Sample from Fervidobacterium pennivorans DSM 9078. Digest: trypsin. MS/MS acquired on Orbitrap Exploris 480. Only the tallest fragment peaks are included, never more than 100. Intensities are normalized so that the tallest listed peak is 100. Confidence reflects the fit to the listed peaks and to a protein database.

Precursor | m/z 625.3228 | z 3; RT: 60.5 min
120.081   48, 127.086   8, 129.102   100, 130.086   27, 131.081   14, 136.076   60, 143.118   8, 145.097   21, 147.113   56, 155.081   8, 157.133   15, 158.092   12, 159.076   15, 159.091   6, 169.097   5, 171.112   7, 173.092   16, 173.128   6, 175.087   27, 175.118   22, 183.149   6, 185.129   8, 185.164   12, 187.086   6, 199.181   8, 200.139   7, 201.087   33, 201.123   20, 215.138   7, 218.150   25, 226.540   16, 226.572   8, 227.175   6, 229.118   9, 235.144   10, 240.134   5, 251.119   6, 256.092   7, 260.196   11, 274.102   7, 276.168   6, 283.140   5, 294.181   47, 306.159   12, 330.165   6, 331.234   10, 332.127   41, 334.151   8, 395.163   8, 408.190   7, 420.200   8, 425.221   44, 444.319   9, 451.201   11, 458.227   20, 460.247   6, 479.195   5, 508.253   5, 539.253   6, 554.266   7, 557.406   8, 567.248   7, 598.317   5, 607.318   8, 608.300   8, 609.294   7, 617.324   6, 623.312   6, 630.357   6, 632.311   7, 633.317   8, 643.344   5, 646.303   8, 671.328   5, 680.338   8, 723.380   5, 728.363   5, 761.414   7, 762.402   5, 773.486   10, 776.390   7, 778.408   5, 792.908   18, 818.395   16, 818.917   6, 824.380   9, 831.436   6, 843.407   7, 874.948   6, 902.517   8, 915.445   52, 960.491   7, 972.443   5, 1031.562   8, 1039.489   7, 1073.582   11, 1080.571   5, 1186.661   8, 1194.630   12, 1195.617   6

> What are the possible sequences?
ATEQHIYEESELLIAK
Match probability: 99%

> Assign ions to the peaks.
y1-H2O	129.102
immonium Y	136.076
y1	147.113
y1-NH3	130.086
y2	218.150
a2	145.097
y2-NH3	201.123
b2	173.092
y10	1194.630
y3	331.234
y7	773.486
y4	444.319
b2-H2O	155.081
y9	1031.562
y5	557.406
b6	680.338
y8	902.517
b5	567.248
y2-H2O	200.139
b7	843.407
int SEL	330.165
b8	972.443
int EQHI	508.253
y13-NH3^2	778.408